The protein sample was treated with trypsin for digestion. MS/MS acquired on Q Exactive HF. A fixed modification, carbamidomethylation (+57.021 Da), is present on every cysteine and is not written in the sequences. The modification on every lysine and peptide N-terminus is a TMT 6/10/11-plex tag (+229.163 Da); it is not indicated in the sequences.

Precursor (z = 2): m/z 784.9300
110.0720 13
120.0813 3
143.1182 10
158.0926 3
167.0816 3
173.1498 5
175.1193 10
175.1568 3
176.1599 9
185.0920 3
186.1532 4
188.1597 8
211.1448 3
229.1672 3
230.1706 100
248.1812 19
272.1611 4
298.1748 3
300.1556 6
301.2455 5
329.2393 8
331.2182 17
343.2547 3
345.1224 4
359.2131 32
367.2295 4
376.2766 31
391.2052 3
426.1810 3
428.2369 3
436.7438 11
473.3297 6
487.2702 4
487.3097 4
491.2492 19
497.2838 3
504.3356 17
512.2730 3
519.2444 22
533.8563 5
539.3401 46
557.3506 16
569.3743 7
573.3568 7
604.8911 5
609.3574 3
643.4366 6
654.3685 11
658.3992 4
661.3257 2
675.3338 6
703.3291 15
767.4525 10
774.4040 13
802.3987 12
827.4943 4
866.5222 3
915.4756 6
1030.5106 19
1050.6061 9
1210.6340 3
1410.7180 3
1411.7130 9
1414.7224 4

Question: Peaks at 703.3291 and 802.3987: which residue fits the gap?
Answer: The peaks are 99.0696 apart, matching valine (V) with residue mass 99.0684.

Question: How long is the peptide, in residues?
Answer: Residue count: 9.

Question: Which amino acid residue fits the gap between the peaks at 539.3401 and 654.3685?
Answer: Between the peaks lies a gap of 115.0284, matching aspartate (D), for which the residue mass is 115.0269.

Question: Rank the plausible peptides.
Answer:
1) ECPSVLDYK, probability 99%

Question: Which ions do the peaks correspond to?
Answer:
230.1706 → intact tag
331.2182 → a1
345.1224 → internal CPS
359.2131 → b1
376.2766 → y1
491.2492 → a2
512.2730 → internal PSVLD
519.2444 → b2
539.3401 → y2
654.3685 → y3
675.3338 → a4
703.3291 → b4
767.4525 → y4
774.4040 → a5
802.3987 → b5
866.5222 → y5
915.4756 → b6
1030.5106 → b7
1050.6061 → y7
1210.6340 → y8